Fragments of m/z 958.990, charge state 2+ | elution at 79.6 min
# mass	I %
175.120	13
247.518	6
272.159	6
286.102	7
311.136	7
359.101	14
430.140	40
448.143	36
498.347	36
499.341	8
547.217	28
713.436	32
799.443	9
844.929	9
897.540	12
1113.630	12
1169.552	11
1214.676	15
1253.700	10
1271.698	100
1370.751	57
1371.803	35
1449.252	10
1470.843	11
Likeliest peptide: DC(cam)TAVVGTSEALSQPLIR, 0.99
PTMs: carbamidomethylation on C2
Intensity explained: 78%
Bond coverage: 9 of 17
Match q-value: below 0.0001
Protein: mRNA transport regulator MTR10 (MTR10, Q99189)
Residues: 417-434
Residues the ladder does not order: D1-A4, S9-E10, A11-L12, S13-Q14, P15-I17
Labelled peaks:
* 175.12 = y1
* 272.16 = int(TAV)
* 359.10 = b3-H2O
* 430.14 = b4-H2O
* 448.14 = b4
* 498.35 = y4
* 547.22 = b5
* 713.44 = y6
* 897.54 = y8
* 1113.63 = y10
* 1214.68 = y11
* 1253.70 = y12-H2O
* 1271.70 = y12
* 1370.75 = y13

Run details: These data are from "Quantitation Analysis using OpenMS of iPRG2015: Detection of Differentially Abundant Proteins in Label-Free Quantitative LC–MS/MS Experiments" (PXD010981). The sample was sourced from Saccharomyces cerevisiae. Conditions of this sample: strain: S288c (ATCC 204508); material: tryptic digest of whole cells with spiked-in protein digests; spike-in mixture: sample 1. Digestion protease: trypsin. Recorded with HCD fragmentation (instrument: Q Exactive).